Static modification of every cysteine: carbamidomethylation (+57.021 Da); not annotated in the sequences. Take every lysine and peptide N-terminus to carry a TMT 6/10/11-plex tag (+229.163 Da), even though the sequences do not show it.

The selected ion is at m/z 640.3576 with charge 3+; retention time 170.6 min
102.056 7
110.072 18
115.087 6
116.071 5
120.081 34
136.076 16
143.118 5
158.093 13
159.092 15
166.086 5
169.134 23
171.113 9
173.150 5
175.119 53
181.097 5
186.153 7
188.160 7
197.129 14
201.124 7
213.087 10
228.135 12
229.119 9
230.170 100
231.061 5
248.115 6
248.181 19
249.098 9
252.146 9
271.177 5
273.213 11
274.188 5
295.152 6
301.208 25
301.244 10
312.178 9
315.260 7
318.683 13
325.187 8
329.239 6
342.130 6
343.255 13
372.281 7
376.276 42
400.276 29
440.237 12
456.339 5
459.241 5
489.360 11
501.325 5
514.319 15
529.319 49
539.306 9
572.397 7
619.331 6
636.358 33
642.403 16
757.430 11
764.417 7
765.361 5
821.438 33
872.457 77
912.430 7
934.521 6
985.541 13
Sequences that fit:
1. AVELDDLLGGAPVQHR: firm
PTMs: only the fixed ones
Monoisotopic mass: 1918.0475 Da
Bond coverage: 14 of 15
Organism: Emiliania huxleyi
Measured neutral mass: 1918.051 Da
Order taken from the database: G10-A11
Interpreted peaks: 230.170: cleaved tag; 872.457: b6; 175.119: y1; 529.319: b3; 636.358: y5; 821.438: y8; 400.276: b2; 301.208: b1; 169.134: int(PV-CO); 110.072: imm(H); 642.403: b4; 197.129: int(PV); 318.683: y5^2; 158.093: y1-NH3; 985.541: b7; 440.237: y3; 228.135: int(VQ); 757.430: b5; 273.213: a1; 229.119: int(VE); 171.113: int(LG); 312.178: y2; 539.306: y4; 325.187: int(PVQ); 764.417: y7; 372.281: a2; 102.056: imm(E); 201.124: int(VE-CO); 619.331: y5-NH3; 934.521: y9; 295.152: y2-NH3; 143.118: int(LG-CO); 501.325: a3; 231.061: int(DD)

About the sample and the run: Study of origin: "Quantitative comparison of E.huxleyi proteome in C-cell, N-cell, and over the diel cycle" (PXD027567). This sample is of Emiliania huxleyi origin. Proteolysis was carried out with trypsin. Which instrument and fragmentation? Q Exactive HF and HCD.